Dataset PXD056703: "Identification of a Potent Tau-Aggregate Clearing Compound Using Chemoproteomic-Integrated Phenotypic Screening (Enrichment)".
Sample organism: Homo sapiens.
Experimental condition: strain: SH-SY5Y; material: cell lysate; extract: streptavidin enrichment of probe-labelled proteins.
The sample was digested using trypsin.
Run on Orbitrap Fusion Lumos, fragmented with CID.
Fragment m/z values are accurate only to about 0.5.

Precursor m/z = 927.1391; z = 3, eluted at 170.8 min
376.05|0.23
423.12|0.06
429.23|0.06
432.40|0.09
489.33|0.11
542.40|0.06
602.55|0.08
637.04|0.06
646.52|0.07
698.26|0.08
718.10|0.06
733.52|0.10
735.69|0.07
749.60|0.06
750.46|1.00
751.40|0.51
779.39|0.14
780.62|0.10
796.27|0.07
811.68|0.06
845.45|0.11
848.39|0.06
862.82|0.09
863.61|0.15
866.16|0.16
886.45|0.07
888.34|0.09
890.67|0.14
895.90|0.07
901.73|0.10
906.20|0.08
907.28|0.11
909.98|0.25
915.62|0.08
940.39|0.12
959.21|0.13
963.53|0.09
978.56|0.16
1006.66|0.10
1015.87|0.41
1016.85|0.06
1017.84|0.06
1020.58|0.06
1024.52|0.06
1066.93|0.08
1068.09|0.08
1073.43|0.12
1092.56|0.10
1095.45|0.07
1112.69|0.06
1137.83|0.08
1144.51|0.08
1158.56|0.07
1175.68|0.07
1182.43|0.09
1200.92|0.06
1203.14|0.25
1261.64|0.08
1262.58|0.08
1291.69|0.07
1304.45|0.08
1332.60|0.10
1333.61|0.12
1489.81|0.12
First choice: SAC[+57.0215]SLESNLEGLAGVLEADLPNYK[+229.1629]
Posterior probability: 90%
Other candidates: none found
Bond coverage: 8 of 23
Taxon: Homo sapiens
Observed mass: 2778.395 Da
Order not shown by the fragments: S1-L9, E10-L12, G14-V15, L16-E17, P21-K24
Fragment matches: y5²⁺ at 432.40, y9²⁺ at 646.52, y4 at 750.46, y4 13C at 751.40, y14²⁺ or y5-H2O at 845.45, y5 at 863.61, b17²⁺ at 866.16, b18²⁺ at 901.73, y15²⁺ at 909.98, b19²⁺ at 959.21, y6 at 978.56, b20-H2O²⁺ at 1006.66, b20²⁺ at 1015.87, b10-H2O at 1073.43, b12 at 1261.64, b12 13C at 1262.58, y9 at 1291.69, b13 at 1332.60